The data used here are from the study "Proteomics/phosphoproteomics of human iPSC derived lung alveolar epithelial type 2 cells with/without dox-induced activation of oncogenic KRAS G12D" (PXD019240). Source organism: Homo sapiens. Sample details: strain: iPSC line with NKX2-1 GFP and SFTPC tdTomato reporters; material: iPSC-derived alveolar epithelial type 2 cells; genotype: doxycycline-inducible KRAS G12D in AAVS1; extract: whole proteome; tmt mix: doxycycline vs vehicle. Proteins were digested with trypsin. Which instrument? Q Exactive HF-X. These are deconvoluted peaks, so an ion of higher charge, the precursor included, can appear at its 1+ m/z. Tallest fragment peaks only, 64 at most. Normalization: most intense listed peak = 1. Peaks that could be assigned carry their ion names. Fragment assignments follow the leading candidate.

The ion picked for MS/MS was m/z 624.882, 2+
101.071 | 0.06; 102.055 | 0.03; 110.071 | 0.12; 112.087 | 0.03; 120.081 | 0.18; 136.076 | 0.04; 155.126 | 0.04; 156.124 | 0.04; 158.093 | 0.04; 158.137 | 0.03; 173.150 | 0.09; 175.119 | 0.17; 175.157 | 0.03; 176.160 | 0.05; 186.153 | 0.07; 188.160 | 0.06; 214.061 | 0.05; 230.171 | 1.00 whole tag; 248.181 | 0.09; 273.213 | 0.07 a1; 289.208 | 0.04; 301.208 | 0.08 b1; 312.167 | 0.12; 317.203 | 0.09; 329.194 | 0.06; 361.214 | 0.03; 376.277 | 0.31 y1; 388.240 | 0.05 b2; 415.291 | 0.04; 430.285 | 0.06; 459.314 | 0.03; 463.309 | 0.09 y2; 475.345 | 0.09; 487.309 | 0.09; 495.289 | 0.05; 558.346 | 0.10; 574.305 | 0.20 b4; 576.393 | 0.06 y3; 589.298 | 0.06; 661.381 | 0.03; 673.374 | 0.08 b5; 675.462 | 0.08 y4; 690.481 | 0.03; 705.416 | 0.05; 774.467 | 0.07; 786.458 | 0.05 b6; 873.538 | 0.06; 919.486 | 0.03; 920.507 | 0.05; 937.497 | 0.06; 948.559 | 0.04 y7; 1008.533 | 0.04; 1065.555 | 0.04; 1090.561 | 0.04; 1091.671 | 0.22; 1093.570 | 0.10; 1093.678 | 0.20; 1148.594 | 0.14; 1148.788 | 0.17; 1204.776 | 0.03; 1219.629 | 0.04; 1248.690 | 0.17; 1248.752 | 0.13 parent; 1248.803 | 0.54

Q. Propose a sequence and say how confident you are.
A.
#1 (+229.16)-ASADVLSK(+229.16), probability 99%

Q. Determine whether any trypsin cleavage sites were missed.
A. No, none.